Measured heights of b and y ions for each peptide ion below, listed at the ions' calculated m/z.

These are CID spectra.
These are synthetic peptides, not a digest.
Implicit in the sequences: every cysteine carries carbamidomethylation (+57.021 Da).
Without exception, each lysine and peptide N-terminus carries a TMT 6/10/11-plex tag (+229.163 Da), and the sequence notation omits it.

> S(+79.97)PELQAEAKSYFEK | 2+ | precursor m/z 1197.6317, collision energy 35
-----
  (376.276,80) "y1"
  (397.169,40) "b1"
  (505.318,40) "y2"
  (623.264,40) "b3"
  (652.387,40) "y3"
  (665.892,20) "y7^2+"
  (736.348,40) "b4"
  (765.932,10) "y9^2+"
  (815.450,50) "y4"
  (829.961,10) "y10^2+"
  (864.407,50) "b5"
  (871.942,10) "b11^2+"
  (886.503,70) "y11^2+"
  (902.482,100) "y5"
  (935.444,30) "b6"
  (945.476,20) "b12^2+"
  (999.551,999) "y13^2+"
  (1009.997,230) "b13^2+"
  (1064.486,90) "b7"
  (1135.523,210) "b8"
  (1259.740,50) "y6"
  (1330.777,170) "y7"
  (1459.820,50) "y8"
  (1492.781,20) "b9"
  (1530.857,120) "y9"
  (1658.915,60) "y10"
  (1772.000,50) "y11"
  (1889.945,10) "b12"
  (1998.095,150) "y13"
-----

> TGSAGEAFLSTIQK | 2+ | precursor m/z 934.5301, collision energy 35
-----
  (331.218,120) "b1"
  (376.276,410) "y1"
  (388.239,90) "b2"
  (475.271,290) "b3"
  (504.334,579) "y2"
  (546.308,240) "b4"
  (603.330,210) "b5"
  (617.418,310) "y3"
  (718.466,400) "y4"
  (732.373,999) "b6"
  (769.425,30) "y13^2+"
  (803.410,719) "b7"
  (805.498,939) "y5"
  (918.582,440) "y6"
  (950.478,669) "b8"
  (1063.562,629) "b9"
  (1065.651,559) "y7"
  (1136.688,739) "y8"
  (1150.594,280) "b10"
  (1251.642,160) "b11"
  (1265.730,110) "y9"
  (1322.752,410) "y10"
  (1364.726,230) "b12"
  (1393.789,190) "y11"
  (1480.821,90) "y12"
  (1492.785,340) "b13"
  (1537.842,250) "y13"
-----

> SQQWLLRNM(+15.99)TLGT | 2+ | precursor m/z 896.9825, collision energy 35
-----
  (752.401,999) "b10^2+"
  (759.399,500) "b4"
  (808.398,999) "y7"
  (837.453,999) "b12^2+"
  (872.483,500) "b5"
  (985.567,500) "b6"
-----

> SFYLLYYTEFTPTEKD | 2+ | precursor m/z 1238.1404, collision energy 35
-----
  (464.271,120) "b2"
  (491.303,140) "y2"
  (620.345,30) "y3"
  (627.334,380) "b3"
  (721.393,50) "y4"
  (730.361,40) "y10^2+"
  (740.418,609) "b4"
  (811.893,50) "y11^2+"
  (818.446,889) "y5"
  (853.502,999) "b5"
  (868.435,20) "y12^2+"
  (919.493,420) "y6"
  (924.977,50) "y13^2+"
  (1006.509,30) "y14^2+"
  (1016.565,799) "b6"
  (1066.562,390) "y7"
  (1080.043,100) "y15^2+"
  (1171.622,699) "b15^2+"
  (1179.629,500) "b7"
  (1195.604,270) "y8"
  (1280.676,180) "b8"
  (1296.652,500) "y9"
  (1409.719,240) "b9"
  (1459.715,649) "y10"
  (1556.787,210) "b10"
  (1622.779,480) "y11"
  (1657.835,240) "b11"
  (1735.863,180) "y12"
  (1754.888,30) "b12"
  (1848.947,60) "y13"
  (1984.978,40) "b14"
-----

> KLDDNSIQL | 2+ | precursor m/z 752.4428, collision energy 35
-----
  (260.160,20) "y2"
  (465.787,310) "b4^2+"
  (522.808,50) "b5^2+"
  (566.324,330) "b6^2+"
  (587.428,30) "b1"
  (622.866,380) "b7^2+"
  (686.895,999) "b8^2+"
  (689.346,10) "y6"
  (700.512,20) "b2"
  (815.539,90) "b3"
  (930.566,80) "b4"
  (1044.609,20) "b5"
  (1131.641,40) "b6"
  (1244.725,120) "b7"
-----

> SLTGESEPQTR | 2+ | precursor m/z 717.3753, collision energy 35
-----
  (317.202,130) "b1"
  (423.701,10) "y7^2+"
  (430.286,140) "b2"
  (501.278,999) "y4"
  (502.736,70) "y9^2+"
  (531.334,140) "b3"
  (588.355,90) "b4"
  (630.321,40) "y5"
  (804.430,130) "b6"
  (846.395,30) "y7"
  (903.417,200) "y8"
  (933.473,899) "b7"
  (1004.464,230) "y9"
  (1030.525,10) "b8"
  (1117.548,90) "y10"
  (1158.584,60) "b9"
  (1259.632,40) "b10"
-----

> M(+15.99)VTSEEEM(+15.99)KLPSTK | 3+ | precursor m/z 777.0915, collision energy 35
-----
  (639.896,143) "y7^2+"
  (661.408,999) "y4"
  (704.418,143) "y8^2+"
  (834.933,428) "b10^2+"
  (977.499,143) "b13^2+"
  (1051.482,143) "b7"
-----

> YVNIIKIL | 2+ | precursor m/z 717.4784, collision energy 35
-----
  (393.234,200) "b1"
  (471.831,40) "y6^2+"
  (492.302,140) "b2"
  (595.389,999) "b6^2+"
  (602.444,190) "y3"
  (606.345,220) "b3"
  (651.931,729) "b7^2+"
  (719.429,30) "b4"
  (828.612,70) "y5"
  (832.513,140) "b5"
  (942.655,200) "y6"
  (1041.723,180) "y7"
-----

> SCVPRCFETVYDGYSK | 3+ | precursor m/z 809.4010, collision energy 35
-----
  (317.202,10) "b1"
  (376.276,60) "y1"
  (415.231,30) "b5^2+"
  (463.308,90) "y2"
  (477.233,40) "b2"
  (481.245,10) "y6^2+"
  (495.247,10) "b6^2+"
  (568.781,20) "b7^2+"
  (576.301,100) "b3"
  (626.371,30) "y3"
  (633.302,140) "b8^2+"
  (673.354,10) "b4"
  (683.393,639) "y4"
  (719.359,60) "y10^2+"
  (733.360,130) "b10^2+"
  (798.419,80) "y5"
  (799.374,40) "y11^2+"
  (814.892,30) "b11^2+"
  (872.405,999) "b12^2+"
  (900.916,80) "b13^2+"
  (925.951,50) "y13^2+"
  (961.483,120) "y6"
  (975.485,20) "y14^2+"
  (1025.964,30) "b15^2+"
  (1055.500,40) "y15^2+"
  (1060.551,30) "y7"
  (1136.554,330) "b7"
  (1161.599,50) "y8"
  (1465.713,10) "b10"
-----

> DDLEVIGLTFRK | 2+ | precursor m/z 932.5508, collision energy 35
-----
  (345.197,130) "b1"
  (376.276,180) "y1"
  (460.224,490) "b2"
  (475.803,10) "y6^2+"
  (532.377,40) "y2"
  (573.308,120) "b3"
  (581.879,110) "y8^2+"
  (646.400,30) "y9^2+"
  (679.445,70) "y3"
  (702.351,889) "b4"
  (744.917,130) "b11^2+"
  (760.456,999) "y11^2+"
  (780.493,160) "y4"
  (801.419,440) "b5"
  (893.577,110) "y5"
  (914.503,310) "b6"
  (950.598,420) "y6"
  (971.525,120) "b7"
  (1063.682,300) "y7"
  (1084.609,90) "b8"
  (1162.751,310) "y8"
  (1185.656,40) "b9"
  (1291.794,130) "y9"
  (1404.878,380) "y10"
  (1488.826,110) "b11"
  (1519.905,120) "y11"
-----

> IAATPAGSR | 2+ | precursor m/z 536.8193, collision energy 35
-----
  (175.119,80) "y1"
  (262.151,10) "y2"
  (294.659,10) "y6^2+"
  (319.172,30) "y3"
  (330.177,20) "y7^2+"
  (343.254,420) "b1"
  (390.210,20) "y4"
  (414.291,250) "b2"
  (485.328,260) "b3"
  (487.262,200) "y5"
  (586.376,589) "b4"
  (588.310,130) "y6"
  (659.347,290) "y7"
  (683.429,10) "b5"
  (730.384,999) "y8"
  (754.466,230) "b6"
  (811.488,120) "b7"
  (898.520,140) "b8"
-----